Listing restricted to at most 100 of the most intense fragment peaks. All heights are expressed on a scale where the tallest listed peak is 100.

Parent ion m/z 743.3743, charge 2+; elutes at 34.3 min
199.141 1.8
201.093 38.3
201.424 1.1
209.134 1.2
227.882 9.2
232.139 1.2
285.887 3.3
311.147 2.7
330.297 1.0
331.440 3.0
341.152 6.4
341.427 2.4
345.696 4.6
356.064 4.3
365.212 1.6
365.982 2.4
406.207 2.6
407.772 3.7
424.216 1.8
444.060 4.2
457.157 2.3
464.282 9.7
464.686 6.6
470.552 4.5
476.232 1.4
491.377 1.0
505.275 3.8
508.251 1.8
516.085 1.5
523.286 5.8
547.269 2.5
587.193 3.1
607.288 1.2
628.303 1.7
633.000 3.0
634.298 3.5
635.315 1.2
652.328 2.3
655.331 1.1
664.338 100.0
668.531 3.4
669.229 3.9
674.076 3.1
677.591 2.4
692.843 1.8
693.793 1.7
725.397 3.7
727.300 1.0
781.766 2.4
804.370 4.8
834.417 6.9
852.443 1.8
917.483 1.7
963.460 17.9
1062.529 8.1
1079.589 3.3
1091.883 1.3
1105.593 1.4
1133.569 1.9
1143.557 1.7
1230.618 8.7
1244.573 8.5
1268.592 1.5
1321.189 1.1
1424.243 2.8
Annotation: 476.232 is y4 | 547.269 is y5 | 634.298 is y6 | 834.417 is y8 | 963.460 is y9 | 1062.529 is y10 | 1133.569 is y11 | 1230.618 is y12 | 664.338 is y13(2+) | 692.843 is y14(2+) | 424.216 is b5 | 523.286 is b6 | 652.328 is b7 | 852.443 is b9 | 1268.592 is b13 | 655.331 is y13-H2O(2+) | 406.207 is b5-H2O | 505.275 is b6-H2O
Proposed sequence: TGPPAVEVTSAEQ(deam)AK
Confidence: strong
Mods: deamidation on Q13 | Elemental formula: C63H104N16O25 | Matched intensity: 49% | Protein: Protein disulfide-isomerase (PDI, Q9GPH2) | Measured neutral mass: 1484.734 Da | Residues the ladder does not order: V8-T9, E12-Q13, A14-K15

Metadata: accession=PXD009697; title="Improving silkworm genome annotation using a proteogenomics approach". In terms of species, the sample is from Bombyx mori. Digestion was done with trypsin. Data acquired on LTQ Orbitrap.